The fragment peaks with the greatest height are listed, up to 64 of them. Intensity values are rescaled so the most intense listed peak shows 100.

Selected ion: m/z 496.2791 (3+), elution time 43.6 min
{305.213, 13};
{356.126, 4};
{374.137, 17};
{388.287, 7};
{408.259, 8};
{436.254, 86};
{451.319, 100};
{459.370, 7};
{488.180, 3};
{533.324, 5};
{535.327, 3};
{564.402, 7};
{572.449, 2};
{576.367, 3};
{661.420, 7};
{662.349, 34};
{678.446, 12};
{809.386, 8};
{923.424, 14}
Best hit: (tmtpro)-MPEM(ox)NIK(tmtpro), 99%
Chemical formula: C52[13C]14H113N11[15N]4O18S2
Matched intensity: 92%
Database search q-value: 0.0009
Order not shown by the fragments: P2-E3
Assignments:
y(1)	451.319
b(1)	436.254
b(3)	662.349
internal PEM(ox)	374.137
b(5)	923.424
intact tag	305.213
y(3)	678.446
a(1)	408.259
b(4)	809.386
y(2)	564.402
y(3)-NH3	661.420
internal PEM(ox)-H2O	356.126
internal PEM(ox)N	488.180

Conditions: Species of origin: Homo sapiens. Recorded for this sample: run type: fraction series; extract: whole proteome (no phospho-enrichment); tmt channels: vehicle (DMSO) or ALK inhibitor (AL1), monoculture or coculture with fibroblasts, 4 replicates each; fraction: 15. The protein sample was treated with trypsin for digestion. What were the spectra measured on? Q Exactive.